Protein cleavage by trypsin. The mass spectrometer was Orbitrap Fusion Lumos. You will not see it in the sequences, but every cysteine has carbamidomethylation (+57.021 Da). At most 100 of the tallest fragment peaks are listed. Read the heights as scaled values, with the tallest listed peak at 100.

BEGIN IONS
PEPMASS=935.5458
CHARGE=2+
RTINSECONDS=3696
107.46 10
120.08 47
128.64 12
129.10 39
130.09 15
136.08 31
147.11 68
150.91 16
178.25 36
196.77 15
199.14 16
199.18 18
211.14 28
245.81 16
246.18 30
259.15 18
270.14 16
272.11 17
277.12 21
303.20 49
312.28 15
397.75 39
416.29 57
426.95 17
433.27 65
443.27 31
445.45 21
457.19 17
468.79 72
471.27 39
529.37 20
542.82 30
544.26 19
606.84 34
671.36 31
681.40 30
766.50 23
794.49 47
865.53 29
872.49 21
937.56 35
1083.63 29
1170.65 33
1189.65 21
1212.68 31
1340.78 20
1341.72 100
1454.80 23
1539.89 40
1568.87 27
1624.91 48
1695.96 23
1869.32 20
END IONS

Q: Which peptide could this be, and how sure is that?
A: RGGSIPIIAAFEEILGVK
Certainty: 0.99
Not ruled out: none

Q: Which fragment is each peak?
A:
ion	m/z
immonium F	120.08
y1-H2O	129.10
y1-NH3	130.09
y1	147.11
internal IP	211.14
y2	246.18
internal FE	277.12
y3	303.20
y4	416.29
b9++	433.27
a5	443.27
b10++	468.79
b5	471.27
y5	529.37
b12++	606.84
b13++	671.36
b7	681.40
a8	766.50
b8	794.49
b9	865.53
b11	1083.63
b12	1212.68
b13	1341.72
b14	1454.80
b16	1624.91
y17-H2O	1695.96

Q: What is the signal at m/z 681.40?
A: The peak at m/z 681.40 is the ion b7, which here means the first 7 residues (RGGSIPI), charge 1+.